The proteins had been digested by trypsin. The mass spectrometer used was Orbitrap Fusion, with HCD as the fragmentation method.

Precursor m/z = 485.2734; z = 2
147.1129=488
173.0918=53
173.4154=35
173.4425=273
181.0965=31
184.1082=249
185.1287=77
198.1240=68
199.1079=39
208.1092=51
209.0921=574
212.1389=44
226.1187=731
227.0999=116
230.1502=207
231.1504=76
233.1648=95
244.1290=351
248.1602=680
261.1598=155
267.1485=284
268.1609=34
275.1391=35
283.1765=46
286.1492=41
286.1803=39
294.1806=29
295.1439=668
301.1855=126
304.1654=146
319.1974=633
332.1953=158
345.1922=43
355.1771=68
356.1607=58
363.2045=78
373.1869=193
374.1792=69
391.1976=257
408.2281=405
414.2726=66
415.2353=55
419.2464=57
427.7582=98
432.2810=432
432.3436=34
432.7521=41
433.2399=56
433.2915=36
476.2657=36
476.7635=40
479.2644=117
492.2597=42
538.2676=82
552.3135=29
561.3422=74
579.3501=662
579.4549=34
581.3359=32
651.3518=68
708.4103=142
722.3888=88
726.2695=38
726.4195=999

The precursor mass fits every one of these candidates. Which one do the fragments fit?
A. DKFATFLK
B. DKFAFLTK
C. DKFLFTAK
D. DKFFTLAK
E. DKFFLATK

E

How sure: 99%
Assignments: 147.11 y1, 248.16 y2, 319.20 y3, 432.28 y4, 579.35 y5, 726.42 y6, 427.76 y7++, 244.13 b2, 391.20 b3, 538.27 b4, 651.35 b5, 722.39 b6, 230.15 y2-H2O, 301.19 y3-H2O, 414.27 y4-H2O, 561.34 y5-H2O, 708.41 y6-H2O, 419.25 y7-NH3++, 226.12 b2-H2O, 227.10 b2-NH3, 373.19 b3-H2O, 363.20 a3, 476.27 parent-H2O++, 476.76 parent-NH3++, 173.09 int AT, 185.13 int LA, 233.16 int FL-CO, 261.16 int FL, 267.15 int FF-CO, 295.14 int FF, 332.20 int FLA, 408.23 int FFL, 479.26 int FFLA